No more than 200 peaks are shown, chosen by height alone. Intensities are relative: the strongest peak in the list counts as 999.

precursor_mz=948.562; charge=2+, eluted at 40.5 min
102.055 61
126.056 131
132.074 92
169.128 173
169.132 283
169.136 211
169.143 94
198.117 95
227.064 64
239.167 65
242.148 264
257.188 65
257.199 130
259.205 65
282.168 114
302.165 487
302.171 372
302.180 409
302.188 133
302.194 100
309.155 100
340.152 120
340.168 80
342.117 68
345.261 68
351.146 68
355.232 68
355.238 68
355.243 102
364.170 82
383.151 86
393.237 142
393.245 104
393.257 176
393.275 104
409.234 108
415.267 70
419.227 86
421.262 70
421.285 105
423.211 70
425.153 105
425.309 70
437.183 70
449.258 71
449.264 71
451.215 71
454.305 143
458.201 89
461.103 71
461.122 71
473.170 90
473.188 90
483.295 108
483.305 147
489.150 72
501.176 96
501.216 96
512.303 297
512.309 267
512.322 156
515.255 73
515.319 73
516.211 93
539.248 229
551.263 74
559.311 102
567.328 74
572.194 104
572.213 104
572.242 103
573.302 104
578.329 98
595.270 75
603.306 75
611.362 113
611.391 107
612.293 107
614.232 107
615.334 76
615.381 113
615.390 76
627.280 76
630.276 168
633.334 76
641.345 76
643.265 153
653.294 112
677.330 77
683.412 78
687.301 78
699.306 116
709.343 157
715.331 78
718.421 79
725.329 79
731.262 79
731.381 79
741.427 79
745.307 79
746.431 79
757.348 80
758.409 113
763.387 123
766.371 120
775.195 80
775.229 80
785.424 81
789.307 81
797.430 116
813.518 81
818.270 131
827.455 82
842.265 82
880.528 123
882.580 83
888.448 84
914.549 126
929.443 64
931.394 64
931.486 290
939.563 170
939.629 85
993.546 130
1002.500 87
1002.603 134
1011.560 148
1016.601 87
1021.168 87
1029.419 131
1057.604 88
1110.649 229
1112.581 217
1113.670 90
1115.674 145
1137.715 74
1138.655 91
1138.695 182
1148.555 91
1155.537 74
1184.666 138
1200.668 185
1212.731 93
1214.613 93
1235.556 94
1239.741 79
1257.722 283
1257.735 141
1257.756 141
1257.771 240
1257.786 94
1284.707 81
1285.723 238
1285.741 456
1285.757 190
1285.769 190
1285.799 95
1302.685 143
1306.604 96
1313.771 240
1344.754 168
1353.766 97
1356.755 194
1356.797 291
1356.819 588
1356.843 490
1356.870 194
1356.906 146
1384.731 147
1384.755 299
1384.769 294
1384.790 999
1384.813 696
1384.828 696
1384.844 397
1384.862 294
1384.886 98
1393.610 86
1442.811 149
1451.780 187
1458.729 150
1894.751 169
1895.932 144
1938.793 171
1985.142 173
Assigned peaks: y(3) at 302.17, y(4) at 415.27, y(5) at 512.31, y(6) at 611.36, y(10) at 1113.67, y(11) at 1200.67, y(12) at 1313.77, y(13) at 1442.81, b(2) at 242.15, b(3) at 355.24, b(4) at 454.31, b(8) at 939.56, b(10) at 1138.70, b(11) at 1285.72, b(12) at 1384.79, b(13)^2 at 741.43, b(9)-NH3 at 993.55, a(10) at 1110.65, a(11) at 1257.74, a(12) at 1356.80, immonium E at 102.06
Proposed peptides:
* LQLVEISRAQFVPLPVS - 99%
Bonds covered: 12 of 16; Source protein: Alpha-2-HS-glycoprotein (AHSG, P12763); Location: 180-196; Precursor neutral mass: 1895.109 Da; Stretches of unproven order: L1-Q2, A9-Q10, P15-S17

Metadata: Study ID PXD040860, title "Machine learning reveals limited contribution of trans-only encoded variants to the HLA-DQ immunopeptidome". This sample is of Homo sapiens origin. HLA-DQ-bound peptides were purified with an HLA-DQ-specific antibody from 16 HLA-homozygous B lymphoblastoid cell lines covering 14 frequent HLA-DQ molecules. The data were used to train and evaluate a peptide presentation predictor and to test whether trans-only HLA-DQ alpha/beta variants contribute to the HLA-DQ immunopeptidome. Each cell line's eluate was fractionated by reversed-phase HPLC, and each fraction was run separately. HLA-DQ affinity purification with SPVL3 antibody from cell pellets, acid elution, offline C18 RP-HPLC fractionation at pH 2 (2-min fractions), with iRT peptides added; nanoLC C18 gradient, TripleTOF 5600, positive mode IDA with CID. Sample conditions: run type: fraction series; strain: IHW09063; material: HLA-homozygous B lymphoblastoid cells; medium: RPMI with 15% fetal bovine serum and sodium pyruvate; extract: HLA-DQ-bound peptides (SPVL3 antibody affinity eluate); fraction: RP-HPLC fraction 25. A protease was not used on the sample before the peptides were measured. The data come from TripleTOF 5600.